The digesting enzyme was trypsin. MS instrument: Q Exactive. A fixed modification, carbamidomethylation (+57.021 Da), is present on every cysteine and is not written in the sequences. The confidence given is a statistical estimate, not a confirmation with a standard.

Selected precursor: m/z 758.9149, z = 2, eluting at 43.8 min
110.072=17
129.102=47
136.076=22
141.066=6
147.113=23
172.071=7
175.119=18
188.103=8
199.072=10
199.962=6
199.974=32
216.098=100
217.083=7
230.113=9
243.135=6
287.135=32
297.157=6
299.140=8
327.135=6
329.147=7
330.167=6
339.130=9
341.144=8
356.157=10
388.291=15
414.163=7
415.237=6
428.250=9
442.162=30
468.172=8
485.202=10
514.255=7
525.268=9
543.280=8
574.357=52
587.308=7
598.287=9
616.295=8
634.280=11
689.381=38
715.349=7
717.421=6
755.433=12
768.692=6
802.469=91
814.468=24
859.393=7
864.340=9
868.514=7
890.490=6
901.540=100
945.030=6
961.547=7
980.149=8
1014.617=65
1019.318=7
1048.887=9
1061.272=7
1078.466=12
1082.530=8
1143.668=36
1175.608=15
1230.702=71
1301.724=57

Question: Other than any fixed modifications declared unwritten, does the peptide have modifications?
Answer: Nope.

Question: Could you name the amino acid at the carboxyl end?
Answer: Lysine [K].

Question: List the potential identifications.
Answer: {"TNASELVLDGEKLK": 0.99}

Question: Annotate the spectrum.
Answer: 129.102 y1-H2O | 147.113 y1 | 188.103 a2 | 199.072 b2-NH3 | 216.098 b2 | 217.083 int(SE) | 243.135 int(EL) | 287.135 b3 | 330.167 int(SEL) | 356.157 b4-H2O | 388.291 y3 | 428.250 int(GEKL) | 485.202 b5-H2O | 574.357 y5 | 598.287 b6-H2O | 616.295 b6 | 689.381 y6 | 802.469 y7 | 901.540 y8 | 1014.617 y9 | 1143.668 y10 | 1230.702 y11 | 1301.724 y12

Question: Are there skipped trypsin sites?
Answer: Yes: after K12 (1 in all).

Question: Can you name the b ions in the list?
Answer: b2, b3 and b6.

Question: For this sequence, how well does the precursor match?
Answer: m/z calculated: 758.9145. Resulting error: +0.5 ppm.

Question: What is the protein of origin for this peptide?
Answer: Lipoprotein (FUT82_15535, A0AAE6IW82, Treponema phagedenis), residues 193 to 206; it is shared, with other genes numbering 1.